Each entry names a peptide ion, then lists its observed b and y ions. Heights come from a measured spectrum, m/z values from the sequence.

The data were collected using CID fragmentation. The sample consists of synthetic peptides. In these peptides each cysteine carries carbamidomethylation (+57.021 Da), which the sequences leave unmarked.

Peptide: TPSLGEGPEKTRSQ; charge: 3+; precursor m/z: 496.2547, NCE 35
(644.828,100.0) = y12^2, (544.770,32.9) = y10^2, (451.738,21.4) = y8^2
(601.312,16.8) = y11^2, (693.355,12.3) = y13^2, (199.108,9.6) = b2
(585.288,3.0) = b6, (491.257,2.7) = y4, (516.259,2.3) = y9^2
(399.224,2.0) = b4, (310.180,1.1) = y5^2, (286.140,1.1) = b3
(619.352,1.1) = y5, (670.844,1.1) = b13^2, (627.328,1.0) = b12^2
(423.227,1.0) = y7^2, (868.405,0.7) = b9, (845.448,0.7) = y7
(390.210,0.6) = y3, (549.277,0.5) = b11^2, (642.309,0.5) = b7
(902.469,0.2) = y8, (147.076,0.2) = y1, (234.108,0.2) = y2
(456.245,0.2) = b5, (739.362,0.1) = b8, (246.132,0.1) = y4^2
(1088.533,0.1) = y10, (748.395,0.1) = y6, (1031.512,0.1) = y9
(996.500,0.1) = b10

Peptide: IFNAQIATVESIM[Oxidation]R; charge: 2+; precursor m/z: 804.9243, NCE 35
(922.466,100.0) = y8, (651.313,89.2) = y5, (851.429,50.4) = y7
(1035.550,44.7) = y9, (522.270,36.9) = y4, (750.381,28.5) = y6
(687.382,28.2) = b6, (958.536,22.0) = b9, (1163.609,21.5) = y10
(1087.578,17.7) = b10, (758.420,16.1) = b7, (574.298,13.9) = b5
(1234.646,8.2) = y11, (859.467,7.6) = b8, (446.240,7.4) = b4
(674.848,7.0) = y12^2, (322.154,6.0) = y2, (435.238,6.0) = y3
(1348.689,5.8) = y12, (375.203,5.7) = b3, (1434.730,3.5) = b13
(748.382,3.5) = y13^2, (1174.610,3.0) = b11, (1287.694,2.5) = b12
(261.160,1.9) = b2, (582.308,1.2) = y10^2, (426.218,0.7) = y7^2
(518.279,0.7) = y9^2, (1495.757,0.2) = y13

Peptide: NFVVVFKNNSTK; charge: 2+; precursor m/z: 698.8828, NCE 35
(568.327,100.0) = y10^2, (937.510,79.3) = y8, (361.187,75.4) = b3
(1036.579,73.4) = y9, (838.442,67.6) = y7, (460.255,31.7) = b4
(1135.647,29.9) = y10, (563.278,26.2) = y5, (559.324,24.2) = b5
(262.119,19.8) = b2, (691.373,17.5) = y6, (641.861,16.8) = y11^2
(518.793,13.7) = y9^2, (469.259,7.9) = y8^2, (625.830,6.7) = b11^2
(1250.653,6.5) = b11, (1149.605,6.0) = b10, (1062.573,5.6) = b9
(449.235,4.9) = y4, (335.193,4.5) = y3, (948.530,4.2) = b8
(419.725,3.4) = y7^2, (346.190,3.3) = y6^2, (706.392,2.6) = b6
(575.306,2.4) = b10^2, (834.487,1.8) = b7, (474.769,1.6) = b8^2
(248.160,1.3) = y2, (1282.715,0.9) = y11

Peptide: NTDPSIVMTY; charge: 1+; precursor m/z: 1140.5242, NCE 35
(727.362,100.0) = b7, (959.450,93.9) = b9, (858.403,84.2) = b8
(810.407,55.6) = y7, (628.294,38.2) = b6, (925.434,10.3) = y8
(1026.481,2.7) = y9, (626.322,2.6) = y5, (513.238,2.5) = y4
(515.210,1.7) = b5, (414.169,1.2) = y3, (428.178,0.9) = b4
(331.125,0.7) = b3, (713.354,0.6) = y6

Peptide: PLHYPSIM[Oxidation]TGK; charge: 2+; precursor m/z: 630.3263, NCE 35
(749.386,100.0) = y7, (525.258,85.0) = y9^2, (912.450,53.0) = y8
(511.266,33.5) = b4, (348.179,22.7) = b6^2, (348.203,22.7) = b3
(608.319,11.1) = b5, (1049.508,11.0) = y9, (581.800,10.3) = y10^2
(452.217,9.8) = y4, (557.273,8.6) = b10^2, (955.471,4.3) = b8
(1113.540,4.2) = b10, (456.728,4.0) = y8^2, (565.301,3.5) = y5
(808.435,2.8) = b7, (1056.518,2.4) = b9, (652.333,2.3) = y6
(211.144,1.9) = b2, (305.182,1.8) = y3, (695.351,1.6) = b6
(204.134,1.6) = y2, (375.197,1.2) = y7^2, (1162.593,0.9) = y10
(283.154,0.8) = y5^2, (478.239,0.8) = b8^2

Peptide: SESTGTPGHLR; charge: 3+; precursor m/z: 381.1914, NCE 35
(463.246,100.0) = y9^2, (369.206,86.6) = y7^2, (217.082,37.1) = b2
(290.172,7.3) = y5^2, (419.730,7.1) = y8^2, (304.114,5.6) = b3
(579.336,5.5) = y5, (527.767,3.3) = y10^2, (288.203,2.0) = y2
(175.119,1.5) = y1, (405.162,1.2) = b4, (425.262,0.9) = y3
(563.231,0.9) = b6, (737.405,0.8) = y7, (427.686,0.7) = b9^2
(213.135,0.7) = y3^2, (482.283,0.6) = y4, (680.384,0.3) = y6
(660.284,0.1) = b7, (925.485,0.1) = y9

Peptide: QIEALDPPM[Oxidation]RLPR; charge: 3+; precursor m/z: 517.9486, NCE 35
(441.753,100.0) = y7^2, (442.230,41.2) = b4, (499.266,41.2) = y8^2
(670.341,13.9) = b6, (591.327,8.6) = y10^2, (555.808,7.4) = y9^2
(655.848,6.1) = y11^2, (242.150,1.2) = b2, (371.193,0.9) = b3
(712.390,0.7) = y12^2, (584.295,0.6) = b10^2, (385.256,0.5) = y3
(393.226,0.3) = y6^2, (689.363,0.3) = b12^2, (175.119,0.2) = y1
(272.172,0.2) = y2, (864.446,0.2) = b8, (344.700,0.1) = y5^2
(541.357,0.1) = y4, (271.182,0.1) = y4^2, (785.445,0.1) = y6
(1167.583,0.1) = b10